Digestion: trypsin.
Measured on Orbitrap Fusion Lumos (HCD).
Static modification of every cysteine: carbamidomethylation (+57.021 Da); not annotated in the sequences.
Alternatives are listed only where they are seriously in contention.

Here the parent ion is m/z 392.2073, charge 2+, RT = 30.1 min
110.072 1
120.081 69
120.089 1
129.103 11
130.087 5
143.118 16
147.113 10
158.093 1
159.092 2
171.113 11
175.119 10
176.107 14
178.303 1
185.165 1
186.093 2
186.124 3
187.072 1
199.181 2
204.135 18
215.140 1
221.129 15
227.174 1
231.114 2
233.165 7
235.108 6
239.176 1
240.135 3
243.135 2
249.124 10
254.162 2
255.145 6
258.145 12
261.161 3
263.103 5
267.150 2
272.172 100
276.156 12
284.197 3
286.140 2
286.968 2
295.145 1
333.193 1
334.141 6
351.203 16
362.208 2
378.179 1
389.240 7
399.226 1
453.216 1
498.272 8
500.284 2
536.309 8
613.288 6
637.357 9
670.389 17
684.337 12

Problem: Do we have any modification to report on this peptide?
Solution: Modifications to report: none.

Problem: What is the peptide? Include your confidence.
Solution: VADFFGK
Probability: 0.99

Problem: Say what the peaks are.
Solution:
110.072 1 unknown
120.081 69 imm F
120.089 1 unknown
129.103 11 y1-H2O
130.087 5 y1-NH3
143.118 16 a2
147.113 10 y1
158.093 1 unknown
159.092 2 unknown
171.113 11 b2
175.119 10 unknown
176.107 14 unknown
178.303 1 unknown
185.165 1 unknown
186.093 2 unknown
186.124 3 y2-H2O
187.072 1 unknown
199.181 2 unknown
204.135 18 y2
215.140 1 unknown
221.129 15 unknown
227.174 1 unknown
231.114 2 unknown
233.165 7 unknown
235.108 6 unknown
239.176 1 unknown
240.135 3 unknown
243.135 2 unknown
249.124 10 unknown
254.162 2 unknown
255.145 6 unknown
258.145 12 a3
261.161 3 unknown
263.103 5 unknown
267.150 2 unknown
272.172 100 unknown
276.156 12 unknown
284.197 3 unknown
286.140 2 b3
286.968 2 unknown
295.145 1 unknown
333.193 1 y3-H2O
334.141 6 internal ADF
351.203 16 y3
362.208 2 unknown
378.179 1 unknown
389.240 7 unknown
399.226 1 unknown
453.216 1 unknown
498.272 8 y4
500.284 2 unknown
536.309 8 unknown
613.288 6 unknown
637.357 9 unknown
670.389 17 unknown
684.337 12 y6

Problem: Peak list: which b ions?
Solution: b2 and b3.

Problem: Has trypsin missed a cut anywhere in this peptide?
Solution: No.